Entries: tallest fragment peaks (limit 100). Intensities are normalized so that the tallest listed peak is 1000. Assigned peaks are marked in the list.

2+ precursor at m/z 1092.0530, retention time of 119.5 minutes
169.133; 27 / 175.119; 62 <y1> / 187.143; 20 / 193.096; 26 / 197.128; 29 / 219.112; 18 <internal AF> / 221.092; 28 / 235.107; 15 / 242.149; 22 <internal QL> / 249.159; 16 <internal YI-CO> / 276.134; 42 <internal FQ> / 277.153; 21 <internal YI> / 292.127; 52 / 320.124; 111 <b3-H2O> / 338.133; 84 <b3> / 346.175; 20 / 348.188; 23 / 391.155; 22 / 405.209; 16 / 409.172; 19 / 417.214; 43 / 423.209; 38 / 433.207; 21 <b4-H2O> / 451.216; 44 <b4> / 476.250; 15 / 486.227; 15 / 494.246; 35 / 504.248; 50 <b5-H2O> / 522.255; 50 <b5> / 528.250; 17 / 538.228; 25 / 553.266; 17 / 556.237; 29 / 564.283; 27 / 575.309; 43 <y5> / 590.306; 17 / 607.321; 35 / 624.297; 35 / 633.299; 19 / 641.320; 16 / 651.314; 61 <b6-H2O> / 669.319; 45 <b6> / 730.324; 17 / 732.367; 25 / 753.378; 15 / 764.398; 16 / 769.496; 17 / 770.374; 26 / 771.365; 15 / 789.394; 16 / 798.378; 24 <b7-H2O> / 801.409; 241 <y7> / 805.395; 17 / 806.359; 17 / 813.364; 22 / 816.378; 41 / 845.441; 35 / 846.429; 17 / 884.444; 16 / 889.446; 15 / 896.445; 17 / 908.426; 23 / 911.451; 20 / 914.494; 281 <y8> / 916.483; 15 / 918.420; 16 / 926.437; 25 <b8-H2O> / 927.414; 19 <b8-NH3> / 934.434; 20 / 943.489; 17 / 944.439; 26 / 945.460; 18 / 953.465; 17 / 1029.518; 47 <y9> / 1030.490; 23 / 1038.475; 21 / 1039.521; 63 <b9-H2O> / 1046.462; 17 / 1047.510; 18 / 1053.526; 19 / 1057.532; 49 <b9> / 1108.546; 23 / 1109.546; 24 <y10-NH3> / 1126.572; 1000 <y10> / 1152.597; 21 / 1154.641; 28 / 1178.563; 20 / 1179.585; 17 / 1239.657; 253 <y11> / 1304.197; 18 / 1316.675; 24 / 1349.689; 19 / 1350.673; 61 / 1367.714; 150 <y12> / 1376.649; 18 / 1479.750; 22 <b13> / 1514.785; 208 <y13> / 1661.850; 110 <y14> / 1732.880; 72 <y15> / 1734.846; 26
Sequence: SSYIAFFQLPDIPEASLER
ID confidence: 0.99
Not ruled out: none in contention
Molecular formula: C101H151N23O31
Calculated monoisotopic mass: 2182.0946 Da
Precursor mass error: -1.5 ppm
Matched intensity: 68%
Cleavages seen: 13 of 18
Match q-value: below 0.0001
Protein match: Hydrolase (BATR1942_01860, A0ABN3Z783)
Organism: Bacillus atrophaeus
Measured neutral mass: 2182.091 Da
Order not fixed by the main ion series: S1-Y3, A15-E18

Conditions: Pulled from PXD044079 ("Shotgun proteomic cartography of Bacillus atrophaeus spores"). The sample was prepared from Bacillus atrophaeus ATCC 9372. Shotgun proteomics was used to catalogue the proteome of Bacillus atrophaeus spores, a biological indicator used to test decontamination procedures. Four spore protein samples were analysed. Sample conditions: strain: ATCC 9372; material: spores; extract: SDS-PAGE single band, trypsin digest. The peptides result from digestion with trypsin. These spectra were measured on Q Exactive HF.